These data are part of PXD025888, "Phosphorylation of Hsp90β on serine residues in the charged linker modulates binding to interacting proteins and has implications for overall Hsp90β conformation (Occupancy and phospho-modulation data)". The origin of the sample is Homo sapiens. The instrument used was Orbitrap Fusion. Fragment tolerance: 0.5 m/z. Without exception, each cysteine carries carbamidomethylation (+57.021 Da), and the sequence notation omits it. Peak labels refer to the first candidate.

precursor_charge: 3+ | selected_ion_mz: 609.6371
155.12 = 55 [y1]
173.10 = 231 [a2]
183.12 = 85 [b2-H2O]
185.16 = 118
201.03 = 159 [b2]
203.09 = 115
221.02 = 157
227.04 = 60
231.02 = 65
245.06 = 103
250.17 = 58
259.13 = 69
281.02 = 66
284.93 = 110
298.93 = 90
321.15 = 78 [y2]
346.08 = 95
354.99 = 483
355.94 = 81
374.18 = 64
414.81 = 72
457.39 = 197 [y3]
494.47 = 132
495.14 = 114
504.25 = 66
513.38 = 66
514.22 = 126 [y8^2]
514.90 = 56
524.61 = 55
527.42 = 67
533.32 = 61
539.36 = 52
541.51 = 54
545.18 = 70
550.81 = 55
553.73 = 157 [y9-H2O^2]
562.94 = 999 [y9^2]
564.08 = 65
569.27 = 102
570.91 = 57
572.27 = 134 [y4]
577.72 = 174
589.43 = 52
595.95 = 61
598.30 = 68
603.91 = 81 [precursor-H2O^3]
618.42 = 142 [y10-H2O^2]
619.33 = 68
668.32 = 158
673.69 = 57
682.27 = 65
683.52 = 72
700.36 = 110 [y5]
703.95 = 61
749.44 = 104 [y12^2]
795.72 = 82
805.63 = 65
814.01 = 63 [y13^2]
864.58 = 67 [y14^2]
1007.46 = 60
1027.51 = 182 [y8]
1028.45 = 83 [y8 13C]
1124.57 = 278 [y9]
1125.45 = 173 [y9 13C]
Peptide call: VTEDEEPPTEQDK[Label:13C(6)15N(2)]R[Label:13C(6)15N(4)]K[Label:13C(6)15N(2)]
Probability correct: 0.99
Mods: a heavy SILAC label on K13, a heavy SILAC label on R14 and a heavy SILAC label on K15
Elemental formula: C56[13C]18H121N13[15N]8O31
Matched intensity: 47%
Source protein: Importin-11 (IPO11, Q9UI26)
Location: 905-919
Taxon: Homo sapiens
Residues whose order the peaks leave open: D4-E6, P8-E10